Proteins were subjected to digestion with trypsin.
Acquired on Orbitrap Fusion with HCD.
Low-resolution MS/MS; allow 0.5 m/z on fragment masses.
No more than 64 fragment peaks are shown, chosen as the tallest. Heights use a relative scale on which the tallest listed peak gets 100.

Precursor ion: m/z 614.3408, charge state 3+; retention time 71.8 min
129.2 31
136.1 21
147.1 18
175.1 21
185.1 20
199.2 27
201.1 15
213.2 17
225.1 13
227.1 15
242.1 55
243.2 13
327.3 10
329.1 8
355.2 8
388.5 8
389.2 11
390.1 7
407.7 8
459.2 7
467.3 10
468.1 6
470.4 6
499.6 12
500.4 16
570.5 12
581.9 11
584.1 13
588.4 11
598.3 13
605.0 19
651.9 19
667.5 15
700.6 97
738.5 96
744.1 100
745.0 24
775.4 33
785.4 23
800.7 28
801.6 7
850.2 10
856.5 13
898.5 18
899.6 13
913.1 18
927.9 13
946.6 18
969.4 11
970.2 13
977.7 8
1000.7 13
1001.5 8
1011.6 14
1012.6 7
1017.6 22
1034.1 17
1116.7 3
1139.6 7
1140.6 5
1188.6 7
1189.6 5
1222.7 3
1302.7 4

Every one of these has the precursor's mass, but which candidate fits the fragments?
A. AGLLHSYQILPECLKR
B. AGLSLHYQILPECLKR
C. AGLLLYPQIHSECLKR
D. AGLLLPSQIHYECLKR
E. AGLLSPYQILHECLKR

E; AGLLSPYQILHECLKR. The number of matched b and y ions is 8 for A, 8 for B, 9 for C, 9 for D and 15 for E.

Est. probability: 99%
Matched peaks: 129.2 is b2, 136.1 is imm(Y), 175.1 is y1, 242.1 is b3, 327.3 is a4, 355.2 is b4, 467.3 is y11^3+, 570.5 is y9^2+, 588.4 is b11-H2O^2+, 651.9 is y10^2+, 700.6 is y11^2+, 744.1 is y12^2+, 785.4 is y6, 800.7 is y13^2+, 898.5 is y7, 899.6 is y7 isotope, 1011.6 is y8, 1012.6 is y8 isotope, 1139.6 is y9, 1140.6 is y9 isotope, 1302.7 is y10